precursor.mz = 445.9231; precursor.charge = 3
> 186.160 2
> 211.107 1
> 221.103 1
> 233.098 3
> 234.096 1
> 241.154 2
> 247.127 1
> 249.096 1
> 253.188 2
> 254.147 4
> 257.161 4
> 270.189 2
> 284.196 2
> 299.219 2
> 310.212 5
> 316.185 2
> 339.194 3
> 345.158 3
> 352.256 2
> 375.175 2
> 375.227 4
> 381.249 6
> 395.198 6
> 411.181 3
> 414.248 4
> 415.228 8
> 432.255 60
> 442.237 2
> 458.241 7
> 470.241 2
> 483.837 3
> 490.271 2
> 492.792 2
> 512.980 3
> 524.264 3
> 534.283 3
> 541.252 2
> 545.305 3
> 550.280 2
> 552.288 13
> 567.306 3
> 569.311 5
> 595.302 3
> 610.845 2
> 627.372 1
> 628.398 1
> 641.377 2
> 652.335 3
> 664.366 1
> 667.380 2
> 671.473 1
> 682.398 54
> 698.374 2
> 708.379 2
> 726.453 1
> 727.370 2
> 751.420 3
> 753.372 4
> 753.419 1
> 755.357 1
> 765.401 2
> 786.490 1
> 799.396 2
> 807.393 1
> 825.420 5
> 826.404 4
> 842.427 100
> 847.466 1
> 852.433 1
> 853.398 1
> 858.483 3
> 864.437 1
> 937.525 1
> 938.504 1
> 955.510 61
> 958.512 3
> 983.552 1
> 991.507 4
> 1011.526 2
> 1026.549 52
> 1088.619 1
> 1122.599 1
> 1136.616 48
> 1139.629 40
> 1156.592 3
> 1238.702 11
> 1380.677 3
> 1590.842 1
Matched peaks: y2-NH3+ = 257.161, internal VLA = 284.196, b3+ = 310.212, internal ALC[+57.0215] = 345.158, b4+ = 381.249, internal C[+57.0215]LH = 411.181, y4-H2O+ = 414.248, y4-NH3+ = 415.228, y4+ = 432.255, internal LALC[+57.0215] = 458.241, internal LC[+57.0215]LH = 524.264, y5-NH3+ = 552.288, y5+ = 569.311, y11-H2O++ = 610.845, y6+ = 682.398, y7+ = 842.427, y8+ = 955.510, y9+ = 1026.549, y10-NH3+ = 1122.599, y10+ = 1139.629, y11+ = 1238.702
Candidates:
1. PVLALC[+57.0215]LHGTVR (confidence 99%)
Mods: carbamidomethylation on C6 | Theoretical neutral mass: 1334.7493 Da | Precursor mass error: -1.3 ppm | Share of listed intensity explained: 70% | Bonds covered: 8 of 11

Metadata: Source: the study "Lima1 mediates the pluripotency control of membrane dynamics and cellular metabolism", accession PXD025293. Sampled organism(s): Mus musculus. Experimental condition: treatment: proximity-dependent biotinylation of Lima1 interactors; extract: anti-biotin antibody enrichment of biotinylated peptides. The protease used was trypsin. Tandem mass spectra were obtained on timsTOF Pro. Where isotope peaks gave a fragment's charge, it was converted to its singly charged m/z.